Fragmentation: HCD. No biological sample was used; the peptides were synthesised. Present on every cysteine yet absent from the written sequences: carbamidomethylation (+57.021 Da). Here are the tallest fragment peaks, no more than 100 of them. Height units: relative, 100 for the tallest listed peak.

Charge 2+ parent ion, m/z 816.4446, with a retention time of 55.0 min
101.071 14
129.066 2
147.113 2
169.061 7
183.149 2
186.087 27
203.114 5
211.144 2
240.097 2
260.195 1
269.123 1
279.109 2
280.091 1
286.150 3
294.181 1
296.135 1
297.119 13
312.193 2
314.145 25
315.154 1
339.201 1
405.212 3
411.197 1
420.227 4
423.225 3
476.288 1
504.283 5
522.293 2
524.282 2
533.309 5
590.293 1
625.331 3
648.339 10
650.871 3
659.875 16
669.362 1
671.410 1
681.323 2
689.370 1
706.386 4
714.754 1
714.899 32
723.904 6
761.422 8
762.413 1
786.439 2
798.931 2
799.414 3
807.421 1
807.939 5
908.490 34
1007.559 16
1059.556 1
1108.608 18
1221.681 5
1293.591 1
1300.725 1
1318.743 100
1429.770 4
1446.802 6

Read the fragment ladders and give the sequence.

The 2+ precursor ion, m/z 816.4446, has neutral mass 1630.875 Da.

y series | from C-terminus | start H2O + H+ (19.018):
y1 147.113: +128.095 = K
y2 260.195: +113.082 = L/I
y3 420.227: +160.032 = C(+57.02)
y4 533.309: +113.082 = L/I
y5 648.339: +115.030 = D
y6 761.422: +113.083 = L/I
y7 908.490: +147.068 = F
y8 1007.559: +99.069 = V
y9 1108.608: +101.049 = T
y10 1221.681: +113.073 = L/I
y11 1318.743: +97.062 = P
y12 1446.802: +128.059 = Q
From the last y ion up to MH+: 185.08 = a mass that would fit A + N, or G + Q

b series | from N-terminus | start H+ (1.007):
b2 186.087: +185.080 = a mass that would fit A + N, or G + Q
b3 314.145: +128.058 = Q
b4 411.197: +97.052 = P
b5 524.282: +113.085 = L/I
b6 625.331: +101.049 = T

Sequence with mass gaps: <185.080>QPLTVFLDLCLK. L = Leu or Ile.

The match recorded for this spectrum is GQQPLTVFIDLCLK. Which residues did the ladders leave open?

185.080 = GQ (calculated 185.080)
Its calculated mass is 1630.875 Da, and the precursor gives 1630.875.

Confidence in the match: firm
Annotation: 147.113 = y(1), 260.195 = y(2), 420.227 = y(3), 533.309 = y(4), 648.339 = y(5), 761.422 = y(6), 908.490 = y(7), 1007.559 = y(8), 504.283 = y(8)^2, 1108.608 = y(9), 1221.681 = y(10), 1318.743 = y(11), 659.875 = y(11)^2, 1446.802 = y(12), 723.904 = y(12)^2, 186.087 = b(2), 314.145 = b(3), 411.197 = b(4), 524.282 = b(5), 625.331 = b(6), 1300.725 = y(11)-H2O, 650.871 = y(11)-H2O^2, 1429.770 = y(12)-NH3, 714.899 = y(12)-H2O^2, 169.061 = b(2)-NH3, 296.135 = b(3)-H2O, 297.119 = b(3)-NH3, 706.386 = b(7)-H2O, 286.150 = a(3), 183.149 = int. PL-CO, 211.144 = int. PL, 294.181 = int. PLT-H2O, 312.193 = int. PLT, 339.201 = int. QPL, 671.410 = int. PLTVFI, 101.071 = Q immonium